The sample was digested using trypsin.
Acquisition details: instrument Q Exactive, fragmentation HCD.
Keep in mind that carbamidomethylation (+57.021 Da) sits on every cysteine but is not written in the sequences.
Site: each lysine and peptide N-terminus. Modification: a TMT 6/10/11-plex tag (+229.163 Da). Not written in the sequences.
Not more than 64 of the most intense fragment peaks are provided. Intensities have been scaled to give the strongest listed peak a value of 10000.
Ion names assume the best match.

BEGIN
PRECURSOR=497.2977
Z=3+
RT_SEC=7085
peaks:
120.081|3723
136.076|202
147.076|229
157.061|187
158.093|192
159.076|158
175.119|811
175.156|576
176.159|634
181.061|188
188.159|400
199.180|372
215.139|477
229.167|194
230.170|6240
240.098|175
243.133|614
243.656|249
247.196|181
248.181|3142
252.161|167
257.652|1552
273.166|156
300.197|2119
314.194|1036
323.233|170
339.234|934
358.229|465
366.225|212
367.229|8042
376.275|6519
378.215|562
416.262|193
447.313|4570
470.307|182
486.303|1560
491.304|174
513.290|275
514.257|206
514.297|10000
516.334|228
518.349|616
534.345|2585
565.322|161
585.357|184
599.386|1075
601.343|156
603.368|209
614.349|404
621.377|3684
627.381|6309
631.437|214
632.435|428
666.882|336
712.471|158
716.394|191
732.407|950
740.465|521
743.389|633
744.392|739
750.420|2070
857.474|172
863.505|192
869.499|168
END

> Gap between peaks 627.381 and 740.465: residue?
The gap amounts to 113.084; the matching residue is leucine or isoleucine (L/I) at residue mass 113.084.

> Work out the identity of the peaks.
376.275 is y_1+ +K, 447.313 is y_2+ +A, 534.345 is y_3+ +S, 621.377 is y_4+ +S, 750.420 is y_5+ +E, 863.505 is y_6+ +I, 367.229 is b_1+ +H, 514.297 is b_2+ +F, 257.652 is b_2++, 627.381 is b_3+ +L, 314.194 is b_3++, 740.465 is b_4+ +I, 869.499 is b_5+ +E, 516.334 is y_3-H2O+, 603.368 is y_4-H2O+, 732.407 is y_5-H2O+, 339.234 is a_1+, 486.303 is a_2+, 599.386 is a_3+, 712.471 is a_4+, 159.076 is internal SA, 215.139 is internal IE-CO, 243.133 is internal IE, 120.081 is imm. F, 230.170 is tag ion

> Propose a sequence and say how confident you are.
HFLIESSAK
Confidence: near certain

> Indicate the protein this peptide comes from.
Tensin-4 (TNS4, Q8IZW8), residues 510 to 518.

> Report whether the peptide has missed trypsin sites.
No, none.

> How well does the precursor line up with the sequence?
Error in ppm: +0.4 (calculated m/z 497.2975).

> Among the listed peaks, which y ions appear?
y1, y2, y3, y4, y5 and y6.